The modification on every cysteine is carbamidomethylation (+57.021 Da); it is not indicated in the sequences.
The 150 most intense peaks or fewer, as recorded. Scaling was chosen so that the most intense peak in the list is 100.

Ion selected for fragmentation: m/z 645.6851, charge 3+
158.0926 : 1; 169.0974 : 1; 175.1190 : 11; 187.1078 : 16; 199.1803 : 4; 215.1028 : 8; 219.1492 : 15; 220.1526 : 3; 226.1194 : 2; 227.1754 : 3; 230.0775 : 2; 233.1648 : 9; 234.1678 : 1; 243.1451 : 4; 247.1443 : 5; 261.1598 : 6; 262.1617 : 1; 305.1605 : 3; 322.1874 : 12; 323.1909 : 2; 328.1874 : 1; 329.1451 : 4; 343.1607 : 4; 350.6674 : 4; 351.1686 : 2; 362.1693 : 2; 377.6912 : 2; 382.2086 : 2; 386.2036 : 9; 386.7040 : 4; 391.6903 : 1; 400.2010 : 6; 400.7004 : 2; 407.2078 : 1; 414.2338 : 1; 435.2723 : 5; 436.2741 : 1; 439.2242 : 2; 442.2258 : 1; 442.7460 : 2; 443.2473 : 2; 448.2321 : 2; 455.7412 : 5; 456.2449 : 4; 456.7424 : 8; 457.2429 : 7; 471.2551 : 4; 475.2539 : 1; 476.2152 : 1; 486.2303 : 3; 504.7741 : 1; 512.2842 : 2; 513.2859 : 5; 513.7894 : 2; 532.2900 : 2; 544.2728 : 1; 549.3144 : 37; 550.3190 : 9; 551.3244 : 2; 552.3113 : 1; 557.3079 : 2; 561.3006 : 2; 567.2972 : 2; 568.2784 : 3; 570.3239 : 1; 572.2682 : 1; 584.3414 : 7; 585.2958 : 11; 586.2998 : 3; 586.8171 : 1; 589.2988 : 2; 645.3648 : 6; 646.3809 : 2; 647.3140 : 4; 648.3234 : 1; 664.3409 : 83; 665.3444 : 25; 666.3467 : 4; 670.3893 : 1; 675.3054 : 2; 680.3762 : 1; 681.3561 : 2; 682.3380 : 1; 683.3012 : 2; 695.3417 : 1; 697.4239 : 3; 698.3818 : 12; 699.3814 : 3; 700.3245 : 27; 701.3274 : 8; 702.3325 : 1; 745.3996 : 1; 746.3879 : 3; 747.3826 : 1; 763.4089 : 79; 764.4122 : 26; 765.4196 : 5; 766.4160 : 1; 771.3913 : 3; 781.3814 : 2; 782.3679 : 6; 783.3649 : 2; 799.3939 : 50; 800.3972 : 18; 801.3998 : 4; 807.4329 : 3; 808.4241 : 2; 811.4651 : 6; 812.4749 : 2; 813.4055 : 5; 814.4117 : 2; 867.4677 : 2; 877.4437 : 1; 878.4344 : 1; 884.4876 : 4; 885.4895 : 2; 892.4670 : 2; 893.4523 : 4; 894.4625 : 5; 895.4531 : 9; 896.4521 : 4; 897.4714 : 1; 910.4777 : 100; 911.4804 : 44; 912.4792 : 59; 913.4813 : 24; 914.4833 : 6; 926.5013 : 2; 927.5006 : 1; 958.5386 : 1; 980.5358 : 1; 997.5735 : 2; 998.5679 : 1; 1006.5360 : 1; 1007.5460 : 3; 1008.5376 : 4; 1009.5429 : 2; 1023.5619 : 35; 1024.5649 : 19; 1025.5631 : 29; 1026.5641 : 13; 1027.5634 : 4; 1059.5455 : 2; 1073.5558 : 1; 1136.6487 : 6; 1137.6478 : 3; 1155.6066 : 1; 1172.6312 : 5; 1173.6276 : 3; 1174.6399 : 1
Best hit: DVNKQDVLLFVDNIFR (confidence 99%)
Mods: none
Calculated mass: 1934.0262 Da
Precursor error: +3.8 ppm
Identified fragments:
- 175.1190: y1
- 322.1874: y2
- 435.2723: y3
- 549.3144: y4
- 664.3409: y5
- 763.4089: y6
- 382.2086: y6(2+)
- 910.4777: y7
- 455.7412: y7(2+)
- 1023.5619: y8
- 512.2842: y8(2+)
- 1136.6487: y9
- 215.1028: b2
- 329.1451: b3
- 585.2958: b5
- 700.3245: b6
- 350.6674: b6(2+)
- 799.3939: b7
- 400.2010: b7(2+)
- 912.4792: b8
- 456.7424: b8(2+)
- 1025.5631: b9
- 513.2859: b9(2+)
- 1172.6312: b10
- 586.8171: b10(2+)
- 807.4329: b14(2+)
- 158.0926: y1-NH3
- 305.1605: y2-NH3
- 532.2900: y4-NH3
- 647.3140: y5-NH3
- 745.3996: y6-H2O
- 746.3879: y6-NH3
- 892.4670: y7-H2O
- 893.4523: y7-NH3
- 1006.5360: y8-NH3
- 568.2784: b5-NH3
- 683.3012: b6-NH3
- 781.3814: b7-H2O
- 782.3679: b7-NH3
- 391.6903: b7-NH3(2+)
- 894.4625: b8-H2O
- 895.4531: b8-NH3
- 448.2321: b8-NH3(2+)
- 1007.5460: b9-H2O
- 1008.5376: b9-NH3
- 504.7741: b9-NH3(2+)
- 1155.6066: b10-NH3
- 187.1078: a2
- 557.3079: a5
- 884.4876: a8
- 997.5735: a9
- 199.1803: internal LL-CO
- 219.1492: internal FV-CO
- 227.1754: internal LL
- 230.0775: internal DN
- 233.1648: internal LF-CO
- 243.1451: internal NK
- 247.1443: internal FV
- 261.1598: internal LF
- 328.1874: internal DVL
- 343.1607: internal QDV
- 362.1693: internal FVD
- 456.2449: internal QDVL
- 471.2551: internal KQDV
- 475.2539: internal LFVD
- 476.2152: internal FVDN
- 486.2303: internal NKQD
- 220.1526: internal FV-CO+i
- 234.1678: internal LF-CO+i
- 262.1617: internal LF+i
- 323.1909: y2+i
- 351.1686: b6(2+)+i
- 400.7004: b7(2+)+i
- 436.2741: y3+i
- 457.2429: b8(2+)+i
- 513.7894: b9(2+)+i
- 550.3190: y4+i
- 551.3244: y4+2i
- 586.2998: b5+i
- 648.3234: y5-NH3+i
- 665.3444: y5+i
- 666.3467: y5+2i
- 701.3274: b6+i
- 702.3325: b6+2i
- 764.4122: y6+i
- 765.4196: y6+2i
- 766.4160: y6+3i
- 783.3649: b7-NH3+i
- 800.3972: b7+i
- 801.3998: b7+2i
- 885.4895: a8+i
- 896.4521: b8-NH3+i
- 911.4804: y7+i
- 913.4813: b8+i
- 914.4833: b8+2i
- 998.5679: a9+i
- 1009.5429: b9-NH3+i
- 1024.5649: y8+i
- 1026.5641: b9+i
- 1027.5634: b9+2i
- 1137.6478: y9+i
- 1173.6276: b10+i
- 1174.6399: b10+2i

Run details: The sample: organism: Synechococcus; treatment: cyanophage infection. Protein cleavage by trypsin. The instrument was Q Exactive, and the fragmentation method was HCD.